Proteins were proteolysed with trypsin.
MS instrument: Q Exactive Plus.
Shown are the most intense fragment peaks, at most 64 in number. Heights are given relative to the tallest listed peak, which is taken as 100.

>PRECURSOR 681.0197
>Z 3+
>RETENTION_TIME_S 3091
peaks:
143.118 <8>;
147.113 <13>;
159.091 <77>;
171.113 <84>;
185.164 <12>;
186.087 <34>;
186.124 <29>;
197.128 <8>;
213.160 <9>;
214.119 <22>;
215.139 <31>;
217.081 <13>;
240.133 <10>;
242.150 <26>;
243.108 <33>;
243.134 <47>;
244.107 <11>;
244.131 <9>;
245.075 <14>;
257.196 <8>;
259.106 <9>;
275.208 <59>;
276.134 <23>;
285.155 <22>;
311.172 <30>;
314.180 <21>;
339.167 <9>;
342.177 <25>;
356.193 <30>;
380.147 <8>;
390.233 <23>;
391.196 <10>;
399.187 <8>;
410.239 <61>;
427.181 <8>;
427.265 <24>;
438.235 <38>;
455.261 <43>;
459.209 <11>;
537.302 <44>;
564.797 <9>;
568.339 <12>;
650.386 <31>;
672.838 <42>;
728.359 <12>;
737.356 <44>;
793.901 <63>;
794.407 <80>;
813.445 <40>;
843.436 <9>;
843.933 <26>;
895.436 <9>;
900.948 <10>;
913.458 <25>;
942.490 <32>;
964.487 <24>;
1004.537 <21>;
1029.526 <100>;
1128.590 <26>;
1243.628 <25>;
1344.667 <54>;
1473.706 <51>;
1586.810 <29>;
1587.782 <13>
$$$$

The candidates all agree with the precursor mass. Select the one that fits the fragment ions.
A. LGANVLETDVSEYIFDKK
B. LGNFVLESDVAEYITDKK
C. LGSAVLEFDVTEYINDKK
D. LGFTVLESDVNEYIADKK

A (LGANVLETDVSEYIFDKK).

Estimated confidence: 0.99
Matched peaks:
a2: 143.12
y1: 147.11
b2: 171.11
VL-CO internal: 185.16
AN internal: 186.09
NV-CO internal: 186.12
VL internal: 213.16
NV internal: 214.12
LE-CO internal: 215.14
TD internal: 217.08
b3: 242.15
GAN internal: 243.11
LE internal: 243.13
DK internal: 244.13
y2-H2O: 257.20
y2: 275.21
ANV internal: 285.16
b4-NH3: 339.17
GANV internal: 342.18
b4: 356.19
SEY internal: 380.15
y3: 390.23
FDK internal: 391.20
a5: 427.27
b5-NH3: 438.24
b5: 455.26
LETD internal: 459.21
y4: 537.30
y9++: 564.80
b6: 568.34
y5: 650.39
y11++: 672.84
y12-H2O++: 728.36
y12++: 737.36
y13++: 793.90
y13++ M+1: 794.41
y6: 813.45
y14++: 843.44
b9: 913.46
y7: 942.49
y17++: 964.49
y8: 1029.53
y9: 1128.59
y10: 1243.63
y11: 1344.67
y12: 1473.71
y13: 1586.81